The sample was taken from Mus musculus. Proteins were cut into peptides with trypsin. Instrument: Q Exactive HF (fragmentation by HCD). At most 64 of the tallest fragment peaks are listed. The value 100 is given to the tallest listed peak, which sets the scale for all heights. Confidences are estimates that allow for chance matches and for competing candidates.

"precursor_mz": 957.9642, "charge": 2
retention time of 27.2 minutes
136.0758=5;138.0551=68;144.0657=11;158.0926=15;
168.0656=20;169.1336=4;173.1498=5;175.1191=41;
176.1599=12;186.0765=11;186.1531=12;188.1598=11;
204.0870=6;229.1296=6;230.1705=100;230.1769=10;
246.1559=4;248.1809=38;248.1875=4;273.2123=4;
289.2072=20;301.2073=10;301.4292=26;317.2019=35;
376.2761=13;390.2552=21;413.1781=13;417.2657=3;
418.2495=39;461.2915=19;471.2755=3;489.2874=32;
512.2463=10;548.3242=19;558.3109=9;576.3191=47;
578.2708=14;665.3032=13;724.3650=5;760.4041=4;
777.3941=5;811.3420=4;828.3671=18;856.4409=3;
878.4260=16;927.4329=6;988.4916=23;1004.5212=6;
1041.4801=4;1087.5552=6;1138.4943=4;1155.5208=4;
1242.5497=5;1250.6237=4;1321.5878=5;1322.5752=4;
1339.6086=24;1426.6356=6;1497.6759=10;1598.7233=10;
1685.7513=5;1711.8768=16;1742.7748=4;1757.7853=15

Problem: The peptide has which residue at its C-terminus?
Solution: Arginine, written R.

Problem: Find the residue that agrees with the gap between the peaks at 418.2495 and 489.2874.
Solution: The distance between the peaks is 71.0379, which fits the residue mass of alanine (A), 71.0371.

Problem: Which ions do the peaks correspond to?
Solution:
y1 175.1191
y2 246.1559
y6 578.2708
y7 665.3032
y8 828.3671
y9 927.4329
y10 1041.4801
y11 1155.5208
y12 1242.5497
y13 1339.6086
y14 1426.6356
y15 1497.6759
y16 1598.7233
b1 317.2019
b2 418.2495
b3 489.2874
b4 576.3191
b6 760.4041
b8 988.4916
b9 1087.5552
b10 1250.6237
y1-NH3 158.0926
y2-NH3 229.1296
y8-NH3 811.3420
y11-NH3 1138.4943
y13-H2O 1321.5878
y13-NH3 1322.5752
b3-H2O 471.2755
b4-H2O 558.3109
b7-H2O 856.4409
a1 289.2072
a2 390.2552
a3 461.2915
a4 548.3242
PSNN internal 413.1781
PSNNV internal 512.2463
Imm-Y 136.0758
cleaved tag 230.1705

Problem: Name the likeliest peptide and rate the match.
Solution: [+229.1629]-STASPSNNVYSGGSMAR (confidence 99%)